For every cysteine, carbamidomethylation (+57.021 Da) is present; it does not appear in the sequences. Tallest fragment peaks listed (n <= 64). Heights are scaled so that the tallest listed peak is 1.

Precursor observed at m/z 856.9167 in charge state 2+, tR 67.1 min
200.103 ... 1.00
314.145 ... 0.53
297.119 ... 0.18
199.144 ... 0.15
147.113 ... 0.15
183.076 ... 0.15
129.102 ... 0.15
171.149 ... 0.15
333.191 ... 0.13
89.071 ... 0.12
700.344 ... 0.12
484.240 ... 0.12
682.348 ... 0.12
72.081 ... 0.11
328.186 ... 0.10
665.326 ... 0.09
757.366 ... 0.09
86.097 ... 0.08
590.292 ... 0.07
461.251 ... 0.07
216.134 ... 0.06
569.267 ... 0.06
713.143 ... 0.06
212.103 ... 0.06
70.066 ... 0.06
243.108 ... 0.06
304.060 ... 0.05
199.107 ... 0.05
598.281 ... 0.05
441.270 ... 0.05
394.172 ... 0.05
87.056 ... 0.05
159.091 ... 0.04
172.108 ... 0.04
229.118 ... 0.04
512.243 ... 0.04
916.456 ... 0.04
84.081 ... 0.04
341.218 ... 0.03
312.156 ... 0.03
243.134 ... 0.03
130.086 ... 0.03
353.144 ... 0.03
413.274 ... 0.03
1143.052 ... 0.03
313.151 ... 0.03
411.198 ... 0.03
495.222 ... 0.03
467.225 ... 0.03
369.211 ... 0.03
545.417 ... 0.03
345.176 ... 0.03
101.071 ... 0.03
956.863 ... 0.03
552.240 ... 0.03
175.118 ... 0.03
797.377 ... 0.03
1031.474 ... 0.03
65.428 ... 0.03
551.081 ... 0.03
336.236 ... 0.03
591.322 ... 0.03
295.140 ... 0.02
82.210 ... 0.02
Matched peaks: y1 = 147.113; y2 = 333.191; y3 = 461.251; y4 = 590.292; y7 = 916.456; y8 = 1031.474; y12^2 = 700.344; y13^2 = 757.366; b2 = 200.103; b3 = 314.145; b4 = 411.198; b5 = 512.243; b6 = 569.267; b7 = 682.348; b8 = 797.377; y1-H2O = 129.102; y1-NH3 = 130.086; b2-NH3 = 183.076; b3-NH3 = 297.119; b4-NH3 = 394.172; b5-NH3 = 495.222; b6-NH3 = 552.240; b7-NH3 = 665.326; a2 = 172.108; int PT = 199.107; int NP = 212.103; int ID = 229.118; int QN = 243.108; int NPT-H2O = 295.140; int NPT = 313.151; int PTGI = 369.211; int PTGID = 484.240; imm P = 70.066; imm K-NH3 = 84.081; imm L/I = 86.097; imm N = 87.056; imm Q = 101.071; imm W = 159.091
Best match: AQNPTGIDPTQEQWK
Estimated confidence: high
PTMs: none
Molecular formula: C74H113N21O26
Error: +1.3 ppm
Explained intensity: 74%
Backbone bonds with an ion: 11 of 14
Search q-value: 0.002
Protein: Aspartate aminotransferase (CNAG_06026, J9W2B5)
Cleavage: one end was not made by the enzyme
Stretches of unproven order: A1-Q2, P9-Q11

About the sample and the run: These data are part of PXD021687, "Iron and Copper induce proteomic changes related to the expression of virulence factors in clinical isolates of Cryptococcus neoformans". Sampled organism(s): Cryptococcus neoformans VNI. Recorded for this sample: strain: clinical isolate 2807 (VNI); material: cytoplasmic protein extract of yeast cells; medium: minimal medium. Digestion of the proteins employed trypsin. Recorded on Q Exactive HF.